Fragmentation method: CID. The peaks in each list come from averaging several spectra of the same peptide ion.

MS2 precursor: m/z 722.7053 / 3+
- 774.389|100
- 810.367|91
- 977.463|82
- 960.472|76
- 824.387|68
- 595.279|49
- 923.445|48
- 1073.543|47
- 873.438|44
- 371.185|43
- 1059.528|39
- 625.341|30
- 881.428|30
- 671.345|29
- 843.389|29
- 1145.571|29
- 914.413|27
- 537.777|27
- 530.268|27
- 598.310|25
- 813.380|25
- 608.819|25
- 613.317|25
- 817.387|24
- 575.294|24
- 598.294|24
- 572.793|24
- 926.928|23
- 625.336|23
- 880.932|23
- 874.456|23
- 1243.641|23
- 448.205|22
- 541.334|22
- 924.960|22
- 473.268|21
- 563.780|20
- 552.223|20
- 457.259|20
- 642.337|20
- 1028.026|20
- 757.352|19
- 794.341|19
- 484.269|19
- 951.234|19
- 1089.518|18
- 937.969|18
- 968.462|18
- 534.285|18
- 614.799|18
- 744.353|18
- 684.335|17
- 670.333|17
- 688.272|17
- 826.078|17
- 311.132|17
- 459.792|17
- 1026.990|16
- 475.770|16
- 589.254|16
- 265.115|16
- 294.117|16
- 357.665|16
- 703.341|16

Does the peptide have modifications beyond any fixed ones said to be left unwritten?
None to report.

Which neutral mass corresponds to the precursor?
First m/z − 1.00728, then × 3: 2165.094 Da.

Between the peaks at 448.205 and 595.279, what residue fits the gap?
The spacing comes out at 147.074. That corresponds to phenylalanine (F), residue mass 147.068.

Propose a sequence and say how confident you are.
#1 IVTNIMHTFSVLSQFESGR (confidence 99%)

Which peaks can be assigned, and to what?
810.367: y(7)
977.463: y(17)(2+)
595.279: y(5)
923.445: y(8)
813.380: y(14)(2+)
613.317: b(11)-H2O(2+)
572.793: b(10)(2+)
926.928: y(16)(2+)
1243.641: b(11)
448.205: y(4)
541.334: b(5)
563.780: b(10)-H2O(2+)
968.462: y(17)-H2O(2+)
670.333: b(12)-NH3(2+)
1026.990: y(18)(2+)